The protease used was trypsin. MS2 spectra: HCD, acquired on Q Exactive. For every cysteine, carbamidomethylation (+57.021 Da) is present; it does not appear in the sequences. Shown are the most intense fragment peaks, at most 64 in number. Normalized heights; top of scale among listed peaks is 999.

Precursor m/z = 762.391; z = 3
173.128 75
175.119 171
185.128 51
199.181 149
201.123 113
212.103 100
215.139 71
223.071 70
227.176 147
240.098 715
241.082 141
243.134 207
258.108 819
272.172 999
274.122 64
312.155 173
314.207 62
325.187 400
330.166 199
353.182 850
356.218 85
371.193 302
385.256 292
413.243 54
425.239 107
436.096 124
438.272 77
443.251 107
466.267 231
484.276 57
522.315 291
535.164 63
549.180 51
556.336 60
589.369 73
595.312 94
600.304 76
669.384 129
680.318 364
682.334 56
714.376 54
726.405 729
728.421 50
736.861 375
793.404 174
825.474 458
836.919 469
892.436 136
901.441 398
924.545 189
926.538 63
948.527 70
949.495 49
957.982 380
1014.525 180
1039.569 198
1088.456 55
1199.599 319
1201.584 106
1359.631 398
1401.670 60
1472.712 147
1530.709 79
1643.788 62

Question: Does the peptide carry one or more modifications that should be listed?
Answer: Nope.

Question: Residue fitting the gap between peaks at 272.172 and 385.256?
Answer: The separation is 113.084, consistent with leucine or isoleucine (L/I) at residue mass 113.084.

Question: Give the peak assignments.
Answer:
y1 175.119
y2 272.172
y3 385.256
y4 522.315
y5 669.384
y6 726.405
y7 825.474
y7++ 413.243
y8 924.545
y9 1039.569
y10 1199.599
y10++ 600.304
y11 1359.631
y11++ 680.318
y12 1472.712
y12++ 736.861
y13++ 793.404
y14++ 836.919
y15++ 901.441
y16++ 957.982
y17++ 1014.525
b2 258.108
b3 371.193
b4 484.276
y15-H2O++ 892.436
b2-H2O 240.098
b2-NH3 241.082
b3-H2O 353.182
b4-H2O 466.267
b5-H2O 595.312
b6-H2O 682.334
int(SL-CO) 173.128
int(IL-CO) 199.181
int(SL) 201.123
int(LE-CO) 215.139
int(IL) 227.176
int(LE) 243.134
int(LC) 274.122
int(LES-H2O) 312.155
int(SLL) 314.207
int(LES) 330.166
int(ILE) 356.218
int(CCD) 436.096
int(ILES) 443.251
int(CCDV) 535.164
int(LCCD) 549.180

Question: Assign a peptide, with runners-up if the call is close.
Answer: EQILESLLCCDVVGFHIPR
Estimated confidence: very likely, 90%

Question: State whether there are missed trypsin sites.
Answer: No, none.